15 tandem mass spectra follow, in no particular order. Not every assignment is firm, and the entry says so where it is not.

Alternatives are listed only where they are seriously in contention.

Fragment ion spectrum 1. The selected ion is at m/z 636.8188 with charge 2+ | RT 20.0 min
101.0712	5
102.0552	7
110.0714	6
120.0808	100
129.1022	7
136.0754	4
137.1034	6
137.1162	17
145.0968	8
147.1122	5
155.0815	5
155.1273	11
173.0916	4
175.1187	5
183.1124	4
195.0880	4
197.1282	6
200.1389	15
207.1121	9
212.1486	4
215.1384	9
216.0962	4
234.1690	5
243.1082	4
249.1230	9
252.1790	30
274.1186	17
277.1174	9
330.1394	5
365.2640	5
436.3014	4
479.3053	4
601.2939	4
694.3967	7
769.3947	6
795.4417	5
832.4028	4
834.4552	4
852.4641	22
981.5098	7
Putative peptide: GSFEGTSQNLPK(+8.01)
Probability: 99%
Other possibilities: n/a
Mods: a heavy SILAC label on K12; Molecular formula: C48[13C]6H85N13[15N]2O20; From protein: Zinc finger CCHC domain-containing protein 9 (ZCCHC9, Q8N567); Residues: 27-38
Peak identities:
- 101.0712: Imm-Q
- 102.0552: Imm-E
- 120.0808: Imm-F
- 137.1162: y1-18
- 155.1273: y1
- 216.0962: internal SQ
- 234.1690: y2-18
- 243.1082: internal QN
- 249.1230: internal FE-28
- 252.1790: y2
- 274.1186: b3-18
- 277.1174: internal FE
- 330.1394: internal SQN
- 365.2640: y3
- 479.3053: y4
- 694.3967: y6
- 795.4417: y7
- 834.4552: y8-18
- 852.4641: y8
- 981.5098: y9

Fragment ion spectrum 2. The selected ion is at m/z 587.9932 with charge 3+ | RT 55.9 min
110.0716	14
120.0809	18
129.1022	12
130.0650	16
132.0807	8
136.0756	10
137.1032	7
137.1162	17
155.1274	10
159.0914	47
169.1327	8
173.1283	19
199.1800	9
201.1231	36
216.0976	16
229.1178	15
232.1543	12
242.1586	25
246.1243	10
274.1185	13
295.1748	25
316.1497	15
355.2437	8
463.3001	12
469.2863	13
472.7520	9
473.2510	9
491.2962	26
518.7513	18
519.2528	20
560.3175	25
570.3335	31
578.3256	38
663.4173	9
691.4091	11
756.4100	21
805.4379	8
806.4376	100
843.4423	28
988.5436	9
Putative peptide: R(+10.01)QPVSLDLSWTNISK(+8.01)
Probability: 99%
Other possibilities: n/a
Mods: a heavy SILAC label on R1 and a heavy SILAC label on K15; Molecular formula: C65[13C]12H126N16[15N]6O24
Peak identities:
- 137.1162: y1-18
- 155.1274: y1
- 159.0914: Imm-W
- 173.1283: internal SL-28
- 201.1231: internal SL
- 216.0976: internal TN
- 229.1178: internal LD
- 242.1586: y2
- 246.1243: internal SW-28
- 274.1185: internal SW
- 295.1748: b2
- 316.1497: internal SLD
- 355.2437: y3
- 463.3001: a4
- 469.2863: y4
- 491.2962: b4
- 560.3175: b5-18
- 570.3335: y5
- 578.3256: b5
- 663.4173: a6
- 691.4091: b6
- 756.4100: y6
- 806.4376: b7
- 843.4423: y7
- 988.5436: b9-18

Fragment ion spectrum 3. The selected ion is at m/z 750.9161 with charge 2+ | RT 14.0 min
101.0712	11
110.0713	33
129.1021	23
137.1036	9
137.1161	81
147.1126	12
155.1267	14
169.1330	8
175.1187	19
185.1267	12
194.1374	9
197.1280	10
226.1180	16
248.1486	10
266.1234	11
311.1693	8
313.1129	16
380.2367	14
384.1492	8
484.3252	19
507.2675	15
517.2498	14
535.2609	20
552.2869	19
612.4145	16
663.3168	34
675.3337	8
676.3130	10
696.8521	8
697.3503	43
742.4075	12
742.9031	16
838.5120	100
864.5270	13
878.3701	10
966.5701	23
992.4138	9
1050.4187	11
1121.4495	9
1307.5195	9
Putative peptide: (+26.02)-LGNSHQPEKPLVR
Probability: 90%
Other possibilities: n/a
Mods: an acetaldehyde adduct on the N-terminus; From protein: Double-strand break repair protein MRE11 (MRE11, P49959); Residues: 352-364
Peak identities:
- 101.0712: Imm-Q
- 110.0713: Imm-H
- 169.1330: a2
- 175.1187: y1
- 197.1280: b2
- 226.1180: internal QP
- 266.1234: internal HQ
- 311.1693: b3
- 484.3252: y4
- 507.2675: a5
- 517.2498: b5-18
- 535.2609: b5
- 612.4145: y5
- 663.3168: b6
- 742.4075: precursor-17(2+)
- 742.9031: precursor-17(2+) 13C
- 838.5120: y7
- 966.5701: y8

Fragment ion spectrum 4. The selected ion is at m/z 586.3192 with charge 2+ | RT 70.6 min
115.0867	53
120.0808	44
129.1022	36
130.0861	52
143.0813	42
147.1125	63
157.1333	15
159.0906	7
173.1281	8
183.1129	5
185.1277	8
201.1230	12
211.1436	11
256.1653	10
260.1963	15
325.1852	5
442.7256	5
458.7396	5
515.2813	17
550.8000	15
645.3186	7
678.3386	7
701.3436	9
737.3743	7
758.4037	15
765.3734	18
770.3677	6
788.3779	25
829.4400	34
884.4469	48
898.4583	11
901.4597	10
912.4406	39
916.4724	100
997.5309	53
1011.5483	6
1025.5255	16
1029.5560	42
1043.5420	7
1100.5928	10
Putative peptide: AALSALESFLK + a sodium ion in place of a proton (+21.982 Da) (site open)
Probability: 90%
Other possibilities: n/a
From protein: DNA-dependent protein kinase catalytic subunit (PRKDC, P78527); Residues: 311-321
Peak identities:
- 115.0867: a2
- 120.0808: Imm-F
- 129.1022: y1-18
- 130.0861: y1-17
- 143.0813: b2
- 147.1125: y1
- 157.1333: internal AL-28
- 173.1281: internal LS-28
- 183.1129: internal LS-18
- 185.1277: internal AL
- 201.1230: internal LS
- 256.1653: b3
- 260.1963: y2
- 325.1852: b4-18
- 458.7396: y8(2+)
- 515.2813: y9(2+)
- 550.8000: y10(2+)
- 645.3186: y5
- 678.3386: b7
- 737.3743: a8
- 758.4037: y6
- 765.3734: b8
- 829.4400: y7
- 884.4469: a9
- 898.4583: y8-18
- 912.4406: b9
- 916.4724: y8
- 997.5309: a10
- 1011.5483: y9-18
- 1025.5255: b10
- 1029.5560: y9
- 1100.5928: y10

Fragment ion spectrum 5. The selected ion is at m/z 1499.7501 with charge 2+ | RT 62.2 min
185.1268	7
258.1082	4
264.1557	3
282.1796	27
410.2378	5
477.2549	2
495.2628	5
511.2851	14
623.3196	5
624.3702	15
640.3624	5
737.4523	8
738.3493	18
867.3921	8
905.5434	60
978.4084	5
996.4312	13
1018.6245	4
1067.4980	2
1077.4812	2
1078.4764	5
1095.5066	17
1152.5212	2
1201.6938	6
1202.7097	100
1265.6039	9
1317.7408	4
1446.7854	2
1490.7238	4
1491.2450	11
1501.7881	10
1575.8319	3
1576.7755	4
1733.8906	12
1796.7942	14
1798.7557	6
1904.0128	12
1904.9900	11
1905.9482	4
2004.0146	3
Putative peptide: K(+8.01)TQEQDEEVGLGTEEDPSLPALLTQPR(+10.01)
Probability: 99%
Other possibilities: n/a
Mods: a heavy SILAC label on K1 and a heavy SILAC label on R27; Molecular formula: C114[13C]12H206N28[15N]6O49; From protein: DNA-directed RNA polymerase I subunit RPA1 (POLR1A, O95602); Residues: 1458-1484
Peak identities:
- 185.1268: y1
- 258.1082: internal QE
- 282.1796: y2
- 410.2378: y3
- 477.2549: b4-18
- 495.2628: b4
- 511.2851: y4
- 623.3196: b5
- 624.3702: y5
- 737.4523: y6
- 738.3493: b6
- 867.3921: b7
- 905.5434: y8
- 996.4312: b8
- 1018.6245: y9
- 1077.4812: b9-18
- 1078.4764: b9-17
- 1095.5066: b9
- 1152.5212: b10
- 1202.7097: y11
- 1265.6039: b11
- 1317.7408: y12
- 1446.7854: y13
- 1491.2450: precursor-17(2+)
- 1575.8319: y14
- 1733.8906: y16
- 1796.7942: b16
- 1904.0128: y18

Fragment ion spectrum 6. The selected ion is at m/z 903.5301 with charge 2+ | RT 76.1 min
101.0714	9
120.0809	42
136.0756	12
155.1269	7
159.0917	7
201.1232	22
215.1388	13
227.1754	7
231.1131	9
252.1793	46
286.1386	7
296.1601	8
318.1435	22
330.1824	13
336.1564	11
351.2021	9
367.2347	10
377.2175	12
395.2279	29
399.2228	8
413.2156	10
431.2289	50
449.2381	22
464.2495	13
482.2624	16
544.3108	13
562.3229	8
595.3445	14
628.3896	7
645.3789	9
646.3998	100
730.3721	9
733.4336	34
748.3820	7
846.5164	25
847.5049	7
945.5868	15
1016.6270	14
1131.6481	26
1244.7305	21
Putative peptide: ISFTILDAVISPPTVPK(+8.01)
Probability: 99%
Other possibilities: n/a
Mods: a heavy SILAC label on K17; Molecular formula: C79[13C]6H140N16[15N]2O24; From protein: DNA-directed RNA polymerase I subunit RPA2 (POLR1B, Q9H9Y6); Residues: 73-89
Peak identities:
- 120.0809: Imm-F
- 155.1269: y1
- 201.1232: b2
- 215.1388: internal TI
- 227.1754: internal IL
- 252.1793: y2
- 286.1386: internal DAV
- 296.1601: internal PPT
- 318.1435: internal SFT-18
- 330.1824: b3-18
- 336.1564: internal SFT
- 395.2279: internal ISPP
- 399.2228: internal LDAV
- 431.2289: b4-18
- 449.2381: b4
- 544.3108: b5-18
- 562.3229: b5
- 628.3896: y6-18
- 646.3998: y6
- 733.4336: y7
- 846.5164: y8
- 945.5868: y9
- 1016.6270: y10
- 1131.6481: y11
- 1244.7305: y12

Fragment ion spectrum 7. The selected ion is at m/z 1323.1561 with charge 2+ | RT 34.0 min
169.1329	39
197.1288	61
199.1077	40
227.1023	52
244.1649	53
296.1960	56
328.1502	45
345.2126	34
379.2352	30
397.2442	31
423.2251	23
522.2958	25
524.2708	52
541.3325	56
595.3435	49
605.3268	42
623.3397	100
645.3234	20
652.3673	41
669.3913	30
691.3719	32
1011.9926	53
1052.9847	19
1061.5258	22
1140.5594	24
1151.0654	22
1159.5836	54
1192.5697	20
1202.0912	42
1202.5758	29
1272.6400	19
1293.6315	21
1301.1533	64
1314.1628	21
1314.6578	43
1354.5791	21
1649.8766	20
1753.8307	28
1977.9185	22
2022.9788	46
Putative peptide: TPEPVVPTAPEPHPTTSTDQPVTPK with a sodium ion in place of a proton (+21.982 Da); the site is not settled
Probability: 40%
Other possibilities: n/a
Peak identities:
- 169.1329: internal PV-28
- 197.1288: internal PV
- 199.1077: b2
- 227.1023: internal PE
- 244.1649: y2
- 296.1960: internal PVV
- 328.1502: b3
- 345.2126: y3
- 397.2442: internal VVPT
- 423.2251: internal PEPV
- 522.2958: internal PEPVV
- 524.2708: b5
- 541.3325: y5
- 595.3435: a6
- 605.3268: b6-18
- 623.3397: b6
- 652.3673: y6-17
- 669.3913: y6
- 1011.9926: y19(2+)
- 1052.9847: b20(2+)
- 1061.5258: y20(2+)
- 1140.5594: b11
- 1151.0654: b22(2+)
- 1159.5836: y22(2+)
- 1192.5697: b23-18(2+)
- 1272.6400: y24(2+)
- 1314.1628: precursor-18(2+)
- 1314.6578: precursor-17(2+)
- 1753.8307: y16
- 2022.9788: y19

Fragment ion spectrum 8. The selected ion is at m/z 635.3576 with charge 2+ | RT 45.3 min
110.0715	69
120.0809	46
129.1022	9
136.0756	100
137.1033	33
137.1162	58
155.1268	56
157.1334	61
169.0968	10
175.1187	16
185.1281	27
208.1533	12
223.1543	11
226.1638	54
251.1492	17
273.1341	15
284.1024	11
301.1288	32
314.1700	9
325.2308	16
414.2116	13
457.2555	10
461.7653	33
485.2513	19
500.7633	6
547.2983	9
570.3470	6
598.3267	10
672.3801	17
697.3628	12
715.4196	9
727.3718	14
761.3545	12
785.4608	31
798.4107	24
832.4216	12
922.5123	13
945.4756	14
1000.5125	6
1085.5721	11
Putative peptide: AIYHLEAFVAK(+8.01)
Probability: 99%
Other possibilities: n/a
Mods: a heavy SILAC label on K11; Molecular formula: C55[13C]6H92N12[15N]2O15; From protein: Replication factor C subunit 3 (RFC3, P40938); Residues: 328-338
Peak identities:
- 110.0715: Imm-H
- 120.0809: Imm-F
- 136.0756: Imm-Y
- 137.1162: y1-18
- 155.1268: y1
- 157.1334: a2
- 185.1281: b2
- 208.1533: y2-18
- 223.1543: internal HL-28
- 226.1638: y2
- 251.1492: internal HL
- 273.1341: internal YH-28
- 301.1288: internal YH
- 314.1700: internal LEA
- 325.2308: y3
- 414.2116: internal IYH
- 457.2555: a4
- 461.7653: y8(2+)
- 485.2513: b4
- 598.3267: b5
- 672.3801: y6
- 727.3718: b6
- 785.4608: y7
- 798.4107: b7
- 922.5123: y8
- 945.4756: b8
- 1085.5721: y9

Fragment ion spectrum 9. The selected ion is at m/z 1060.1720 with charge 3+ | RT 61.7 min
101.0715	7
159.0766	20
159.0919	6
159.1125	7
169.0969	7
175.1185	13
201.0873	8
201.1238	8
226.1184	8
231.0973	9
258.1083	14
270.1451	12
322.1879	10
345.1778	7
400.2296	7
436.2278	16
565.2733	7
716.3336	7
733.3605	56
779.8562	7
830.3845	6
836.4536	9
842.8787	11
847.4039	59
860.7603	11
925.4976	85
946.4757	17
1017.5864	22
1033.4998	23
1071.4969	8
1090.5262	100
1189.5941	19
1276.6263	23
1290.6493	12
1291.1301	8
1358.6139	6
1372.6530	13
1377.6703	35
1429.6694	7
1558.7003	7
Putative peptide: TEQGGAH(+57.02)FSVSSLAEGSVTSVGSVNPAENFR
Probability: 55%
Other possibilities: n/a
Peak identities:
- 101.0715: Imm-Q
- 169.0969: internal PA
- 175.1185: y1
- 201.0873: internal AE
- 201.1238: internal SL
- 231.0973: b2
- 258.1083: internal EQ
- 322.1879: y2
- 345.1778: internal GSVT
- 436.2278: y3
- 565.2733: y4
- 716.3336: y6-17
- 733.3605: y6
- 779.8562: b15(2+)
- 830.3845: y7-17
- 842.8787: b17-18(2+)
- 847.4039: y7
- 946.4757: y8
- 1033.4998: y9
- 1071.4969: b10
- 1090.5262: y10
- 1189.5941: y11
- 1276.6263: y12
- 1358.6139: b13
- 1377.6703: y13
- 1429.6694: b14
- 1558.7003: b15

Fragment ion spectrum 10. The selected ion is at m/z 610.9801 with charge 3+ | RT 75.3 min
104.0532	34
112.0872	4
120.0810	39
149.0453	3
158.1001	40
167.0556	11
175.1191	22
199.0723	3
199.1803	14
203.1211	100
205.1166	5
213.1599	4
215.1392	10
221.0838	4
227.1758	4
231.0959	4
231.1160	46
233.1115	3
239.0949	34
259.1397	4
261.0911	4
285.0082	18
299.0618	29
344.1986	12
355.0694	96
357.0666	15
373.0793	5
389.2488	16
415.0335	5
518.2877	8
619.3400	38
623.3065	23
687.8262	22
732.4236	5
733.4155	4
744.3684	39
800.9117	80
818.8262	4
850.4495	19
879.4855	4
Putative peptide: MVLLESEQFLTELTR with a sodium ion in place of a proton (+21.982 Da) (unlocalised)
Probability: 90%
Other possibilities: n/a
From protein: Signal recognition particle 14 kDa protein (SRP14, P37108); Residues: 1-15
Peak identities:
- 104.0532: Imm-M
- 112.0872: Imm-R-17
- 120.0810: Imm-F
- 175.1191: y1
- 199.1803: internal LL-28
- 203.1211: a2
- 213.1599: internal VL
- 215.1392: internal LT
- 227.1758: internal LL
- 231.0959: internal TE
- 231.1160: b2
- 259.1397: y2-17
- 344.1986: b3
- 389.2488: y3
- 518.2877: y4
- 619.3400: y5
- 623.3065: y10(2+)
- 687.8262: y11(2+)
- 732.4236: y6
- 744.3684: y12(2+)
- 800.9117: y13(2+)
- 850.4495: y14(2+)
- 879.4855: y7

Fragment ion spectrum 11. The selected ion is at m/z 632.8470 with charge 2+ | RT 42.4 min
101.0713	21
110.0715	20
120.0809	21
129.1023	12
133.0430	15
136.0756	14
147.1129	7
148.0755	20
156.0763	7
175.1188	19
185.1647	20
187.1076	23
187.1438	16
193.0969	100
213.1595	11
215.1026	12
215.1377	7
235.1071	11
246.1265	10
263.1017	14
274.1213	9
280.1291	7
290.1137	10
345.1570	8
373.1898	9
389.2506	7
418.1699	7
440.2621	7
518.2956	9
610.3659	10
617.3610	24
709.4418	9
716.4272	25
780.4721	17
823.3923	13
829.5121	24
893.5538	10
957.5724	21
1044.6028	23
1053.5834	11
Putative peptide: (+57.02)-YSQLVVETIR
Probability: 85%
Other possibilities: n/a
Mods: carbamidomethylation on the N-terminus; Molecular formula: C56H93N15O18; From protein: Histone H1.10 (H1-10, Q92522); Residues: 48-57
Peak identities:
- 101.0713: Imm-Q
- 136.0756: Imm-Y
- 175.1188: y1
- 185.1647: internal LV-28
- 187.1438: internal TI-28
- 193.0969: a1
- 213.1595: internal LV
- 215.1377: internal TI
- 280.1291: a2
- 290.1137: b2-18
- 389.2506: y3
- 418.1699: b3-18
- 518.2956: y4
- 617.3610: y5
- 716.4272: y6
- 829.5121: y7
- 957.5724: y8
- 1044.6028: y9

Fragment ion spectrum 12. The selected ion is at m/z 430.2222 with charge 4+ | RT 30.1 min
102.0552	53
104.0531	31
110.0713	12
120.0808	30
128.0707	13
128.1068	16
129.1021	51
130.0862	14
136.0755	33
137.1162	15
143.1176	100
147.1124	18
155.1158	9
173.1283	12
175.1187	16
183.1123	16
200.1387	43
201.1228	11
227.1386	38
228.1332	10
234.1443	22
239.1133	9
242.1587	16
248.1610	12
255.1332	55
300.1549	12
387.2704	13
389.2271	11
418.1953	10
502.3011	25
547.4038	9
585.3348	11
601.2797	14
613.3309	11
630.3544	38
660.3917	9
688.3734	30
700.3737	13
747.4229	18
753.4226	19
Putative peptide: (+26.02)-VEYSEEELKTHISK
Probability: 40%
Other possibilities: n/a
Peak identities:
- 102.0552: Imm-E
- 110.0713: Imm-H
- 129.1021: y1-18
- 130.0862: y1-17
- 136.0755: Imm-Y
- 147.1124: y1
- 227.1386: a2
- 234.1443: y2
- 255.1332: b2
- 418.1953: b3
- 585.3348: y5

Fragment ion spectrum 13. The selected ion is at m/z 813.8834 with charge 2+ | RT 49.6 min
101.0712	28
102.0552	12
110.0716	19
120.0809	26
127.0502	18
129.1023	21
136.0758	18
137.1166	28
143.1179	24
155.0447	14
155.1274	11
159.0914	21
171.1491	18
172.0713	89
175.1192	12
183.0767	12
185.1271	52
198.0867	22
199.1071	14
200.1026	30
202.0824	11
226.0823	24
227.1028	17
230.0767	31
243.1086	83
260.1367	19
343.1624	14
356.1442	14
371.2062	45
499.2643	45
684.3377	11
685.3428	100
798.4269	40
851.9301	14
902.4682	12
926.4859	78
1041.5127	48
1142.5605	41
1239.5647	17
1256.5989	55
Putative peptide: GNAQNTDGAIWQWR(+10.01)
Probability: 99%
Other possibilities: n/a
Mods: a heavy SILAC label on R14; Molecular formula: C64[13C]6H101N19[15N]4O22; From protein: E3 ubiquitin-protein ligase TRIP12 (TRIP12, Q14669); Residues: 753-766
Peak identities:
- 101.0712: Imm-Q
- 155.0447: b2-17
- 159.0914: Imm-W
- 172.0713: b2
- 185.1271: y1
- 200.1026: internal AQ
- 226.0823: b3-17
- 243.1086: b3
- 371.2062: y2
- 499.2643: y3
- 685.3428: y4
- 798.4269: y5
- 926.4859: y7
- 1041.5127: y8
- 1142.5605: y9
- 1256.5989: y10

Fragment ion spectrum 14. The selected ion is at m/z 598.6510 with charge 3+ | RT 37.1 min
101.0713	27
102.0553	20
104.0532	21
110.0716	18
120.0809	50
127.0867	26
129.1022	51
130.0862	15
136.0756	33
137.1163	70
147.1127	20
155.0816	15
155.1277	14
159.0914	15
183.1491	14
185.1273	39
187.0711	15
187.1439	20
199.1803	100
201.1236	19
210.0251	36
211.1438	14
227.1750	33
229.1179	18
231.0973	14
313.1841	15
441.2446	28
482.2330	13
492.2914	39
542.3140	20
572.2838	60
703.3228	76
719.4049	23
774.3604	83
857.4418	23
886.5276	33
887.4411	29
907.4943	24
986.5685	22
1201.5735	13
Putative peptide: LLTEK(+8.01)DAQIAMMQQR(+10.01)
Probability: 99%
Other possibilities: n/a
Mods: a heavy SILAC label on K5 and a heavy SILAC label on R15; Molecular formula: C62[13C]12H130N16[15N]6O24S2; From protein: Nuclear mitotic apparatus protein 1 (NUMA1, Q14980); Residues: 243-257
Peak identities:
- 101.0713: Imm-Q
- 102.0553: Imm-E
- 104.0532: Imm-M
- 185.1273: y1
- 187.0711: internal DA
- 199.1803: a2
- 227.1750: b2
- 231.0973: internal TE
- 313.1841: y2
- 441.2446: y3
- 482.2330: internal TEK(+8.01)D
- 572.2838: y4
- 703.3228: y5
- 774.3604: y6
- 887.4411: y7
- 907.4943: b8
- 1201.5735: y10

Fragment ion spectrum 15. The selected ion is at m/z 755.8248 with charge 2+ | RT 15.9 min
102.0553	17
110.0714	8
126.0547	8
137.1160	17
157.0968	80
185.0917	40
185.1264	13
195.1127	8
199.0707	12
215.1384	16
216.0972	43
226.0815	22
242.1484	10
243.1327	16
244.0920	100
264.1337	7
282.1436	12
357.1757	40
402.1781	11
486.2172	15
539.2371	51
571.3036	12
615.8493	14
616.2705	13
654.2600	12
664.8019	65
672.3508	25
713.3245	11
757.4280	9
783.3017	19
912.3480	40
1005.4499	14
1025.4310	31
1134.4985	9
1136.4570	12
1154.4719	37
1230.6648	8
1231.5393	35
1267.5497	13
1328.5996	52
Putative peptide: NEIEIEEDHC(+57.02)GR(+10.01)
Probability: 99%
Other possibilities: n/a
Mods: carbamidomethylation on C10 and a heavy SILAC label on R12; Molecular formula: C53[13C]6H93N15[15N]4O25S; From protein: Kinesin-like protein KIF23 (KIF23, Q02241); Residues: 782-793
Peak identities:
- 102.0553: Imm-E
- 110.0714: Imm-H
- 185.1264: y1
- 215.1384: internal EI-28
- 216.0972: a2
- 226.0815: b2-18
- 242.1484: y2
- 243.1327: internal EI
- 244.0920: b2
- 357.1757: b3
- 402.1781: y3
- 486.2172: b4
- 539.2371: y4
- 654.2600: y5
- 783.3017: y6
- 912.3480: y7
- 1025.4310: y8
- 1136.4570: y9-18
- 1154.4719: y9
- 1267.5497: y10

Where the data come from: Organism: Homo sapiens. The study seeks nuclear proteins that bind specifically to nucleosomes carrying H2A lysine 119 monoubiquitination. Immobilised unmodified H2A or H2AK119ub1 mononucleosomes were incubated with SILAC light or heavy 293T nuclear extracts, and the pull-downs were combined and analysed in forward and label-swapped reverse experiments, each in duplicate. Sample conditions: strain: HEK293T; material: nuclear extract pull-down; extract: mononucleosome pull-down, in-gel digest; bait: H2AK119ub1 mononucleosome and unmodified H2A mononucleosome mixed. Proteolytic enzyme: trypsin. Recorded with HCD fragmentation (instrument: Q Exactive).